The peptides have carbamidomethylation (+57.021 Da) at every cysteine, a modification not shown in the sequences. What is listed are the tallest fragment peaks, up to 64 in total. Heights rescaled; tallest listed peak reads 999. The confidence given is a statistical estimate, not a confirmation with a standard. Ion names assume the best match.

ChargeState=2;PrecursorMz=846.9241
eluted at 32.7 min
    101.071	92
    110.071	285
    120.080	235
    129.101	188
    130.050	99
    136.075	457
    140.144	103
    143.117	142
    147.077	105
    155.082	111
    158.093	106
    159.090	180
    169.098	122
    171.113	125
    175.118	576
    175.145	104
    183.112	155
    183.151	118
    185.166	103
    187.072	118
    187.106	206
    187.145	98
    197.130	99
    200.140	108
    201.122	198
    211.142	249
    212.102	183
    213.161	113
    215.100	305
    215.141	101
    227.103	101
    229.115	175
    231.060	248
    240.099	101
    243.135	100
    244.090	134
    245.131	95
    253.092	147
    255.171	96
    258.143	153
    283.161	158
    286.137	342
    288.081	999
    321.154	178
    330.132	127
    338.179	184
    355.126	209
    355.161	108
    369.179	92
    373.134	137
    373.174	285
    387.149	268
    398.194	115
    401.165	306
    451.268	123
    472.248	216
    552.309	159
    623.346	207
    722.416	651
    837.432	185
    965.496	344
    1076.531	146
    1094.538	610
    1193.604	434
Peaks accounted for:
101.071,Imm-Q
136.075,Imm-Y
143.117,GL-28 internal
158.093,y1-17
171.113,GL internal
175.118,y1
187.106,a2
201.122,VE-28 internal
215.100,b2
229.115,VE internal
231.060,DD internal
244.090,QD internal
286.137,DGL internal
288.081,DDG internal
321.154,y2-17
338.179,y2
373.134,EQD internal
387.149,b4
401.165,DDGL internal
451.268,y3
552.309,y4
623.346,y5
722.416,y6
837.432,y7
965.496,y8
1076.531,y9-18
1094.538,y9
1193.604,y10
Proposed sequence: VDDGLVEQDVATLYR (almost certain, 99%)
Mods: none
Monoisotopic mass: 1691.8366 Da
Mass error: -1.8 ppm
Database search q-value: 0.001
Residues the ladder does not order: V1-D2, D3-G4

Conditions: Species in the dataset: Rattus norvegicus and Clonorchis sinensis. The sample: time: adult stage. The digesting enzyme was trypsin. Mass spectrometer used: LTQ Orbitrap Elite.